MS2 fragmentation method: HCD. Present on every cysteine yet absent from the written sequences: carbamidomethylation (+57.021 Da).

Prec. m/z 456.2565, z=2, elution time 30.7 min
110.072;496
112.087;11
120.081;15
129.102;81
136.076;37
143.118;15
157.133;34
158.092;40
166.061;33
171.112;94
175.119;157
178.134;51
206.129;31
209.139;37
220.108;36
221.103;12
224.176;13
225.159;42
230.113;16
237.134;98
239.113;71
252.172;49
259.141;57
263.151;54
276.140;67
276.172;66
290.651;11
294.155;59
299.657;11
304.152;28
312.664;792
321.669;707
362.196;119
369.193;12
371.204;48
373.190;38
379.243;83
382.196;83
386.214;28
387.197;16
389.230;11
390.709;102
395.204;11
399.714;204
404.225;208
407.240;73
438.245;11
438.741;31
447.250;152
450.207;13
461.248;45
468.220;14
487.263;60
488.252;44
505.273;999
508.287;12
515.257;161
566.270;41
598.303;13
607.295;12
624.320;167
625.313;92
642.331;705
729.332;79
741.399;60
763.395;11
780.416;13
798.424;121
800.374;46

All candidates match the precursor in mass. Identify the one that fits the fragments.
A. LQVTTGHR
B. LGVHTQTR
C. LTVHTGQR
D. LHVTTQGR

B: LGVHTQTR. How many b and y ions match? 4 for A, 12 for B, 6 for C and 4 for D.

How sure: 0.99
Labelled peaks: immonium H (110.072), immonium R-NH3 (112.087), a2 (143.118), y1-NH3 (158.092), b2 (171.112), y1 (175.119), VH-CO internal (209.139), HT-H2O internal (221.103), TQ internal (230.113), VH internal (237.134), HT internal (239.113), b3-H2O (252.172), y2-NH3 (259.141), GVH internal (294.155), y5-H2O^2+ (312.664), y5^2+ (321.669), y6-H2O^2+ (362.196), y6^2+ (371.204), a4 (379.243), y3-H2O (386.214), y3-NH3 (387.197), b4-H2O (389.230), y7-H2O^2+ (390.709), GVHT internal (395.204), y7^2+ (399.714), y3 (404.225), b4 (407.240), prec-H2O^2+ (447.250), HTQT internal (468.220), y4-H2O (487.263), y4 (505.273), b5 (508.287), y5-H2O (624.320), y5 (642.331), y6 (741.399), y7-H2O (780.416), y7 (798.424)